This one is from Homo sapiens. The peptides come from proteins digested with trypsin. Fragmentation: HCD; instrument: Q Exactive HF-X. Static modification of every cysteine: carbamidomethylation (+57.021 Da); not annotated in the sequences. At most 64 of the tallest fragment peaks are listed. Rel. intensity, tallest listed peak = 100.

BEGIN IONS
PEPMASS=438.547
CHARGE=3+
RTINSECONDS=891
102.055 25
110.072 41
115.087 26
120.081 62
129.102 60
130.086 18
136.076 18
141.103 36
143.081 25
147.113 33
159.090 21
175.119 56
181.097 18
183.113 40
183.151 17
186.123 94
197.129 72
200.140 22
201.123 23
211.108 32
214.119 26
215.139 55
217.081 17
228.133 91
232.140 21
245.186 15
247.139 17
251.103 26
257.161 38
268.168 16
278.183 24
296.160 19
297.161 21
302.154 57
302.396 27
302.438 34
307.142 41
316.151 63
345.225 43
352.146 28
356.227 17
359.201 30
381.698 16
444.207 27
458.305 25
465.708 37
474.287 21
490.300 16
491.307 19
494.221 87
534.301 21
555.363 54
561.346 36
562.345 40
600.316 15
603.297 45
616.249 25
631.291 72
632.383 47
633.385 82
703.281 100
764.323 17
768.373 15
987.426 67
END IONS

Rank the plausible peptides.
INVGGGLSGDHCK
Probability: 0.99

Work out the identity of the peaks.
147.113 is y1, 307.142 is y2, 444.207 is y3, 616.249 is y5, 703.281 is y6, 352.146 is y6²⁺, 465.708 is y9²⁺, 987.426 is y10, 494.221 is y10²⁺, 228.133 is b2, 129.102 is y1-H2O, 130.086 is y1-NH3, 211.108 is b2-NH3, 200.140 is a2, 214.119 is internal VGG, 110.072 is Imm-H